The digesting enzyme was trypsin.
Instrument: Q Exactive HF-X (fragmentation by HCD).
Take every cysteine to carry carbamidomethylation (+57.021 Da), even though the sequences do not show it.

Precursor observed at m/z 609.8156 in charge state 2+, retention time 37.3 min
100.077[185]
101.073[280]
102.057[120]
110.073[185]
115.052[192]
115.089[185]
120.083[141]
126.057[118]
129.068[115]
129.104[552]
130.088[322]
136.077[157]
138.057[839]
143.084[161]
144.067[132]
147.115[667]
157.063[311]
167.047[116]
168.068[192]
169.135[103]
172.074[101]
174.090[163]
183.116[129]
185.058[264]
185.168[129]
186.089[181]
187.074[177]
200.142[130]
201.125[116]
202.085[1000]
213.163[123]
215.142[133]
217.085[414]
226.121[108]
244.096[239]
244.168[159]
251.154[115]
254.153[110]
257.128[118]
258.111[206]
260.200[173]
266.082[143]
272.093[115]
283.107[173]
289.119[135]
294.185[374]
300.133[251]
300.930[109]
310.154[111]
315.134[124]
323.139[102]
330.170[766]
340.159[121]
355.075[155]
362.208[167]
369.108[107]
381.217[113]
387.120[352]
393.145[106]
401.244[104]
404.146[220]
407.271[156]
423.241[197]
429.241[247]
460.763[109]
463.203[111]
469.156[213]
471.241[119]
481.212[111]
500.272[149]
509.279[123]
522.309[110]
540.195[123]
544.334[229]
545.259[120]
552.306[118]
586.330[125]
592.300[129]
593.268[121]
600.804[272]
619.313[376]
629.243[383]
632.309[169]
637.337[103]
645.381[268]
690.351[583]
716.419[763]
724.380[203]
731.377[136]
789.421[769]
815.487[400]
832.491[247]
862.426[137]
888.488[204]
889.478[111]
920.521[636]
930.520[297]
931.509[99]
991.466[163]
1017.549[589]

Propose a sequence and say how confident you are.
SNSDVATHIFK
Match confidence: confident
Other candidates: none close

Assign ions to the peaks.
y1 +K 147.115; y2 +F 294.185; y3 +I 407.271; y4 +H 544.334; y5 +T 645.381; y6 +A 716.419; y7 +V 815.487; y8 +D 930.520; y9 +S 1017.549; y9^2 509.279; b2 +SN 202.085; b3 +S 289.119; b4 +D 404.146; y1-H2O 129.104; y1-NH3 130.088; y9-H2O^2 500.272; b2-NH3 185.058; b3-NH3 272.093; b4-NH3 387.120; a2 174.090; internal ATH 310.154; internal ATHI 423.241; H immonium 110.073; F immonium 120.083
Another precursor seems to contribute: QVEMVDVNER (2+, m/z 609.80): y5 632.309; y6 731.377; y7 862.426; y8 991.466